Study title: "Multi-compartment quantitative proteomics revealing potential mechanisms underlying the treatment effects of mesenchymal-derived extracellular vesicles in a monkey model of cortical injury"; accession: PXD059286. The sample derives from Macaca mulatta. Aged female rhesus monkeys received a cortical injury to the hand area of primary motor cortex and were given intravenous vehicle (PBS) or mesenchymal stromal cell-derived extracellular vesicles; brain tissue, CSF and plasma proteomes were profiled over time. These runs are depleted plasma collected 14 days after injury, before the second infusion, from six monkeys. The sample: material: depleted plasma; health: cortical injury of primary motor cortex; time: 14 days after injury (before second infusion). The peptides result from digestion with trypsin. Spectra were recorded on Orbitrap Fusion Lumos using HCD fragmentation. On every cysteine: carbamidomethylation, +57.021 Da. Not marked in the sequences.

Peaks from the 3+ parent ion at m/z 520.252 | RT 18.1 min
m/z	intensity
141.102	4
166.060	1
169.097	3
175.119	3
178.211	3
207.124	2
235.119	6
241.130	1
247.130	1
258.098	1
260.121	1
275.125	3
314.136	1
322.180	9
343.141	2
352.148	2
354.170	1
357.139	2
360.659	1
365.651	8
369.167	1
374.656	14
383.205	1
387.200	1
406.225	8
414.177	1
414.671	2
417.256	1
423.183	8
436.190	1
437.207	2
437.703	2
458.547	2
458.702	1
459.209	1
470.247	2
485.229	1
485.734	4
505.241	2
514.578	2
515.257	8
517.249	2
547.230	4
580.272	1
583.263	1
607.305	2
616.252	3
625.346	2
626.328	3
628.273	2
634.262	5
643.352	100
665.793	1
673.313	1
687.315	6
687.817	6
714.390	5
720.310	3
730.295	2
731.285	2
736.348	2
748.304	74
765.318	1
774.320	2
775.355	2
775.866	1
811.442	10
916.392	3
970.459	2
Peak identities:
  417.256 y(4)
  643.352 y(6) +PE
  322.180 y(6)++
  714.390 y(7) +A
  811.442 y(8) +P
  406.225 y(8)++
  387.200 b(3) +TRE
  547.230 b(4) +C
  634.262 b(5) +S
  748.304 b(6) +N
  374.656 b(6)++
  423.183 b(7)++ +P
  916.392 b(8) +A
  458.702 b(8)++
  625.346 y(6)-H2O
  626.328 y(6)-NH3
  241.130 b(2)-NH3
  616.252 b(5)-H2O
  730.295 b(6)-H2O
  731.285 b(6)-NH3
  365.651 b(6)-H2O++
  414.177 b(7)-H2O++
  414.671 b(7)-NH3++
  720.310 a(6)
  514.578 precursor-NH3+++
  141.102 PA-CO internal
  169.097 PA internal
  383.205 PER internal
Peptide: TRECSNPAPERGGK
Match confidence: confident
Also possible: n/a
Mods: only the fixed ones
Calculated mass: 1557.7318 Da
Share of listed intensity explained: 75%
Precursor neutral mass: 1557.734 Da
Stretches of unproven order: T1-E3, P9-E10, R11-K14